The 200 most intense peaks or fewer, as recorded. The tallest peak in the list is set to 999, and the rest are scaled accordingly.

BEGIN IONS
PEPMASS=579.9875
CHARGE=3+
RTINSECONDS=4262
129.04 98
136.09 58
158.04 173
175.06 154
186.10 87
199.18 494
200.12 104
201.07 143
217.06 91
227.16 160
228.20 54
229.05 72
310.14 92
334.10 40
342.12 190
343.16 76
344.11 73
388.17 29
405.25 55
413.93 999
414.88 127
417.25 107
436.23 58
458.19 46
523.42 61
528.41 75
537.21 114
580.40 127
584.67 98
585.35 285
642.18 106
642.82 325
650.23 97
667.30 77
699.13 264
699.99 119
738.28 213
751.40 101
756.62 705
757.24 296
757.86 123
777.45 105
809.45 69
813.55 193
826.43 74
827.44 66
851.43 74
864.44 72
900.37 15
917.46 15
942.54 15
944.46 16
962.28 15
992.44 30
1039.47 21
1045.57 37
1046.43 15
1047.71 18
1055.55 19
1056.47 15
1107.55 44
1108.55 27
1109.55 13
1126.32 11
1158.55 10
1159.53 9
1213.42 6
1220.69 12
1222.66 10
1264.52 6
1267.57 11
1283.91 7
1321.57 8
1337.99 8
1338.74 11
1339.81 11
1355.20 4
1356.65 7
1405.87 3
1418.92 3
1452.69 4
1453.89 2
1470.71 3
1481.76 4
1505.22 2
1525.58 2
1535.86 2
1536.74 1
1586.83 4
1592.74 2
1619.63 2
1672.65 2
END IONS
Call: LLDIDINDPLAVRDR [0.70]; LLDIDLNDPLAVRDR [0.30]
Peaks accounted for (first sequence):
m/z 175.06: y1
m/z 826.43: y7
m/z 413.93: y7^2+
m/z 1055.55: y9
m/z 584.67: y10^2+
m/z 642.82: y11^2+
m/z 699.13: y12^2+
m/z 756.62: y13^2+
m/z 227.16: b2
m/z 342.12: b3
m/z 158.04: y1-NH3
m/z 809.45: y7-NH3
m/z 992.44: b9-NH3
m/z 199.18: a2
m/z 1056.47: y9 iso1

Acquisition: The proteins had been digested by trypsin. The peptide ions were fragmented by HCD; the mass spectrometer was Orbitrap Fusion. Low-resolution MS/MS; allow 0.5 m/z on fragment masses.